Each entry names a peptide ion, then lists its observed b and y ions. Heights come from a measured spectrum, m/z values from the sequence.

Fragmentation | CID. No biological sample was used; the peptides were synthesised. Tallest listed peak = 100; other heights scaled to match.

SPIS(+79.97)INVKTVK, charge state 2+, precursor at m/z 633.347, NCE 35
185.092	8	b2
246.181	17	y2
287.700	5	y5²⁺
298.176	16	b3
344.721	4	y6²⁺
347.229	53	y3
401.263	1	y7²⁺
460.236	11	b8²⁺
465.174	5	b4
475.324	47	y4
484.762	53	y8²⁺
510.760	3	b9²⁺
541.305	100	y9²⁺
560.294	20	b10²⁺
574.392	34	y5
578.259	22	b5
589.831	68	y10²⁺
688.435	90	y6
692.302	16	b6
791.370	18	b7
801.519	55	y7
919.465	24	b8
968.518	82	y8
1020.513	10	b9
1081.602	10	y9
1119.581	37	b10
1178.654	2	y10

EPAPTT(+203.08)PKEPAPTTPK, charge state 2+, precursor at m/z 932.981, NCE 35
345.213	4	y3
446.261	3	y4
484.774	5	y9²⁺
533.301	3	y10²⁺
543.314	13	y5
626.309	2	b10²⁺
661.827	3	b11²⁺
685.364	17	y11²⁺
711.404	22	y7
735.888	3	y12²⁺
760.878	3	b13²⁺
784.414	41	y13²⁺
800.367	33	b6
811.401	3	b14²⁺
819.933	21	y14²⁺
840.446	4	y8
859.928	5	b15²⁺
868.459	100	y15²⁺
897.420	11	b7
968.541	1	y9
1025.515	2	b8
1065.594	23	y10
1154.558	1	b9
1419.700	13	b12
1567.821	3	y13
1621.796	5	b14

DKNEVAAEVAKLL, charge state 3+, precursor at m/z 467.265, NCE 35
187.144	4	y3²⁺
244.129	4	b2
245.186	16	y2
272.197	14	y5²⁺
293.645	4	b5²⁺
329.164	8	b6²⁺
336.718	10	y6²⁺
358.172	4	b3
364.682	21	b7²⁺
372.237	22	y7²⁺
373.281	25	y3
407.755	12	y8²⁺
429.204	59	b8²⁺
444.318	79	y4
457.289	4	y9²⁺
478.738	30	b9²⁺
487.215	4	b4
514.256	21	b10²⁺
521.811	3	y10²⁺
543.386	49	y5
578.304	38	b11²⁺
578.832	22	y11²⁺
586.283	25	b5
634.846	100	b12²⁺
642.880	1	y12²⁺
657.320	21	b6
672.429	33	y6
728.357	12	b7
743.466	7	y7
814.503	3	y8
857.400	16	b8
1027.505	1	b10

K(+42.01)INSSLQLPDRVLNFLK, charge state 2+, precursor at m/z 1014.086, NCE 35
398.240	6	b3
407.265	6	y3
485.272	3	b4
512.295	2	b9²⁺
521.308	12	y4
551.324	2	y9²⁺
572.304	3	b5
607.866	2	y10²⁺
634.392	9	y5
647.859	1	b11²⁺
671.896	1	y11²⁺
685.388	5	b6
697.394	4	b12²⁺
728.438	2	y12²⁺
733.461	4	y6
753.936	7	b13²⁺
771.954	3	y13²⁺
810.957	5	b14²⁺
813.446	11	b7
815.470	6	y14²⁺
872.491	27	y15²⁺
884.491	21	b15²⁺
889.562	50	y7
926.531	26	b8
929.033	5	y16²⁺
941.033	8	b16²⁺
1004.589	29	y8
1023.583	1	b9
1101.641	100	y9
1138.610	7	b10
1214.726	34	y10
1294.711	7	b11
1342.784	21	y11
1393.780	17	b12
1455.868	15	y12
1506.864	33	b13
1542.900	9	y13
1620.907	19	b14
1629.932	7	y14
1743.975	9	y15
1767.975	12	b15
1881.059	6	b16

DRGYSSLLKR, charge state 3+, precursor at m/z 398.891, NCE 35
136.571	6	b2²⁺
175.119	30	y1
208.653	28	y3²⁺
265.195	19	y4²⁺
272.135	4	b2
290.130	4	b5²⁺
303.214	49	y2
308.711	17	y5²⁺
329.157	4	b3
333.646	4	b6²⁺
352.227	8	y6²⁺
390.188	42	b7²⁺
416.298	100	y3
433.758	4	y7²⁺
462.269	13	y8²⁺
492.220	23	b4
510.777	11	b9²⁺
529.382	30	y4
540.320	4	y9²⁺
579.252	17	b5
616.414	11	y5
666.284	34	b6
779.368	13	b7
892.452	2	b8

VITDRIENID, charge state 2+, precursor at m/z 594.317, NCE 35
213.160	7	b2
247.129	8	y2
314.207	1	b3
361.172	8	y3
471.256	34	b8²⁺
488.241	3	y8²⁺
490.214	7	y4
527.798	100	b9²⁺
544.783	1	y9²⁺
585.336	39	b5
603.298	1	y5
698.420	13	b6
759.400	1	y6
827.462	30	b7
874.427	2	y7
941.505	41	b8
975.474	30	y8
1054.589	2	b9

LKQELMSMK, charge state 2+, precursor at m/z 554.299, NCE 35
242.186	17	b2
278.153	2	y2
365.185	9	y3
370.245	9	b3
481.246	2	b8²⁺
496.226	9	y4
497.757	32	y8²⁺
499.287	6	b4
609.310	10	y5
612.372	3	b5
738.352	23	y6
743.412	7	b6
830.444	3	b7
866.411	100	y7
961.485	5	b8
994.506	1	y8

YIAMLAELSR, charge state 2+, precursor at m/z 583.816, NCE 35
175.119	4	y1
262.151	13	y2
277.155	23	b2
288.161	5	y5²⁺
348.192	16	b3
375.235	8	y3
410.223	4	y7²⁺
445.742	4	y8²⁺
479.232	19	b4
502.284	4	y9²⁺
504.278	21	y4
575.315	87	y5
592.316	8	b5
663.353	14	b6
688.399	34	y6
792.396	9	b7
819.439	25	y7
890.476	100	y8
905.480	16	b8
992.512	6	b9

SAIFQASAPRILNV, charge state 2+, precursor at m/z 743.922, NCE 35
232.129	3	y2
272.160	4	b3
345.213	2	y3
419.229	7	b4
458.297	1	y4
515.277	2	b10²⁺
534.812	1	y10²⁺
547.287	10	b5
571.819	4	b11²⁺
608.346	12	y11²⁺
614.398	6	y5
618.325	14	b6
628.362	5	b12²⁺
664.888	8	y12²⁺
685.383	38	b13²⁺
700.406	4	y13²⁺
705.357	10	b7
711.451	100	y6
776.394	28	b8
782.488	14	y7
869.520	29	y8
873.446	1	b9
940.557	22	y9
1029.548	2	b10
1068.616	6	y10
1142.632	13	b11
1215.684	3	y11
1255.716	23	b12

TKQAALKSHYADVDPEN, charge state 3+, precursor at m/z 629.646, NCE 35
359.156	7	y3
474.183	2	y4
564.812	1	b10²⁺
600.330	2	b11²⁺
613.367	2	b6
657.844	3	b12²⁺
707.378	7	b13²⁺
764.891	67	b14²⁺
813.418	4	b15²⁺
828.494	1	b8
829.394	3	y15²⁺
877.939	100	b16²⁺

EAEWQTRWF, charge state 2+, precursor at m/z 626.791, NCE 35
201.087	8	b2
305.161	2	y4²⁺
330.130	17	b3
352.166	30	y2
369.190	2	y5²⁺
451.212	5	b7²⁺
462.230	15	y6²⁺
508.267	39	y3
516.209	8	b4
526.751	26	y7²⁺
544.251	38	b8²⁺
562.270	7	y8²⁺
609.314	100	y4
644.267	6	b5
737.373	30	y5
745.315	5	b6
901.416	42	b7
923.452	18	y6
1052.495	9	y7
1087.496	8	b8